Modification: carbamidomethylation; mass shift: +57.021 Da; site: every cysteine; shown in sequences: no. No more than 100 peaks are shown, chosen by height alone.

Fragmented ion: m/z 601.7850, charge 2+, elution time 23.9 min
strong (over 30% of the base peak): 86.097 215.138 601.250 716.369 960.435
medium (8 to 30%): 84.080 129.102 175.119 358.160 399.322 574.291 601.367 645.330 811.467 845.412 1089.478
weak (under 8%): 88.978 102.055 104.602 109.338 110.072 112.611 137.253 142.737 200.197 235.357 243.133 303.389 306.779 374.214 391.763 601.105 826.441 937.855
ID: IEDEAAAEQAR
Confidence: 99%
Calculated mass: 1201.5575 Da; Backbone bonds with an ion: 8 of 10; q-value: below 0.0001; Neutral mass: 1201.555 Da; Order not fixed by the main ion series: A7-E8, Q9-A10
Fragment assignments: 960.435 = y9, 86.097 = L/I immonium, 716.369 = y7, 215.138 = a2, 845.412 = y8, 574.291 = y5, 645.330 = y6, 175.119 = y1, 358.160 = b3, 1089.478 = y10, 243.133 = b2, 374.214 = y3, 102.055 = E immonium

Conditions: The specimen is from Schistosoma mansoni. Conditions of this sample: material: esophageal fragment of adult worm; time: adult, 45 days after mouse infection. The protease used was trypsin. Tandem mass spectra were obtained on Q Exactive HF.